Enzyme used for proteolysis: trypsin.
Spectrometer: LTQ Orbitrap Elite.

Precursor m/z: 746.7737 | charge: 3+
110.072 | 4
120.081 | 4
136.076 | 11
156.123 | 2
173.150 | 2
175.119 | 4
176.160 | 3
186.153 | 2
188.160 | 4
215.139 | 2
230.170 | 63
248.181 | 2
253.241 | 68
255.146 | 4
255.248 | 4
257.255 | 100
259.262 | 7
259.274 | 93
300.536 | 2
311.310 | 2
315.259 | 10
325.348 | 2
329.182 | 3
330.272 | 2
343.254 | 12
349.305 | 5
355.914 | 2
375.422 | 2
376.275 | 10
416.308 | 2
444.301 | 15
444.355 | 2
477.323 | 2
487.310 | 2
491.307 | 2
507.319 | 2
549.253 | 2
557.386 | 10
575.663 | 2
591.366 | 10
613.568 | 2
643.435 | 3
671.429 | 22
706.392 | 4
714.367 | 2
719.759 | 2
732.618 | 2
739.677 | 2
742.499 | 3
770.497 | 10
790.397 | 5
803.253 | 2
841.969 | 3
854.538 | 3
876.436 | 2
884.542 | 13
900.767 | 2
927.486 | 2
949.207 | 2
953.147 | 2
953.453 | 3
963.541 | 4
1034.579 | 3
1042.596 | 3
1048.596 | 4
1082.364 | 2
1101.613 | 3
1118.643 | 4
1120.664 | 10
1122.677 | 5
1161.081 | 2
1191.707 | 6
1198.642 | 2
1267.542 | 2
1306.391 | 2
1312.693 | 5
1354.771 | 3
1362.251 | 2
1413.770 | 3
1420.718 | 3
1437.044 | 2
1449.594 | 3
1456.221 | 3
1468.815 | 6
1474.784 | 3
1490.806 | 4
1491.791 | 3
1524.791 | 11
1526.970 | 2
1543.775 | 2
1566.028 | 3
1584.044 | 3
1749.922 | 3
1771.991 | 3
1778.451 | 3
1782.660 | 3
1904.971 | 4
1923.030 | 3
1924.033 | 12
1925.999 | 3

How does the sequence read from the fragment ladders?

The neutral mass is 2237.299 Da for the 3+ precursor at m/z 746.7737.

y-ion series, C-terminus onward, starting at 19.018 (water plus a proton):
y1 376.275: +357.257 = K(+229.16)
y2 477.323: +101.048 = T
y3 591.366: +114.043 = N
y4 706.392: +115.026 = D
y6 1120.664: +414.272 = a gap that fits G + K(+229.16) (order open)
y7 1191.707: +71.043 = A
y8 1354.771: +163.064 = Y
y9 1468.815: +114.044 = N
Remainder from the last y ion to MH+: 769.49 = residues left unassigned

Start at 1.007 (a proton) and follow the b series from the N-terminus:
b1 343.254: +342.247 = L/I with the terminal +229.16
b2 444.301: +101.047 = T
b3 557.386: +113.085 = L/I
b4 671.429: +114.043 = N
b5 770.497: +99.068 = V
b6 884.542: +114.045 = N
b8 1118.643: +234.101 = a gap that fits A + Y, or F + S, or H + P (order open)

Together the steps give (+229.16)-LTLNVNYA<gap 414.272>DNTK(+229.16), with each open stretch written as its mass. Read L as L or I.

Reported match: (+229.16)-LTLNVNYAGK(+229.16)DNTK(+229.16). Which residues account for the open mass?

Gap 414.272 -> GK(+229.16) (414.279)
Its calculated mass is 2237.299 Da, and the precursor gives 2237.299.

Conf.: confident, 99%
Fragment ions: 136.076 (Imm-Y) | 230.170 (whole tag) | 315.259 (a1) | 329.182 (internal TLN) | 343.254 (b1) | 376.275 (y1) | 416.308 (a2) | 444.301 (b2) | 477.323 (y2) | 557.386 (b3) | 591.366 (y3) | 643.435 (a4) | 671.429 (b4) | 706.392 (y4) | 742.499 (a5) | 770.497 (b5) | 884.542 (b6) | 1101.613 (b8-NH3) | 1118.643 (b8) | 1120.664 (y6) | 1191.707 (y7) | 1354.771 (y8) | 1468.815 (y9)